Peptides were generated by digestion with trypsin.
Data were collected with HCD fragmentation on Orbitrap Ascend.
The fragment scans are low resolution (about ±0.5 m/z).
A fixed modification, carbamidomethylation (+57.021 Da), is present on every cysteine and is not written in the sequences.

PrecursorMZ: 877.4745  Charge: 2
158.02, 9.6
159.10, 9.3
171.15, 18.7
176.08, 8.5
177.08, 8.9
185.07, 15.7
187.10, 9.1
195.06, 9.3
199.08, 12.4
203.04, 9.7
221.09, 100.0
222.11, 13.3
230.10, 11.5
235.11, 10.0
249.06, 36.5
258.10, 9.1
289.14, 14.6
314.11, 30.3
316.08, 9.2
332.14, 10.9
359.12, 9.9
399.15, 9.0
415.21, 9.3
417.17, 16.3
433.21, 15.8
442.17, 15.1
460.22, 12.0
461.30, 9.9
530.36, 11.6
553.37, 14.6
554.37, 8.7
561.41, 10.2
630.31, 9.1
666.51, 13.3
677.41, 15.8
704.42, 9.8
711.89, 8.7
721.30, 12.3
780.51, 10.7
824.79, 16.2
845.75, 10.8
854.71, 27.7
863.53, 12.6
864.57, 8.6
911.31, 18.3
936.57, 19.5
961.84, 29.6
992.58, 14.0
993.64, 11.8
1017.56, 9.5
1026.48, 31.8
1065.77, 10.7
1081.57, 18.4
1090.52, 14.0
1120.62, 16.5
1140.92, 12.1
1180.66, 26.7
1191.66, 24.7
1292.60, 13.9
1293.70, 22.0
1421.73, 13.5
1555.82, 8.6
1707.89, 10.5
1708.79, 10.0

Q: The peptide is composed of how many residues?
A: 16 residues.

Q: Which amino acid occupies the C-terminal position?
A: Lysine (K).

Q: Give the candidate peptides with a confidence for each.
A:
#1 VVDFIDEGVNIGLEVK[+8.0142] | firm, 99%

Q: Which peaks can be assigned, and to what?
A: 314.11 b3, 1180.66 y11, 1293.70 y12, 936.57 y9, 171.15 a2, 433.21 a4, 553.37 y5, 666.51 y6, 199.08 b2, 780.51 y7, 1555.82 y14

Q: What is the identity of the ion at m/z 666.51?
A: The ion observed at m/z 666.51 is y6. It represents the last 6 residues (IGLEVK), charge 1+.

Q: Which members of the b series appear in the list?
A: b2 and b3.

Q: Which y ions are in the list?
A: y5, y6, y7, y9, y11, y12 and y14.

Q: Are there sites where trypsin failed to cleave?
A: None were missed.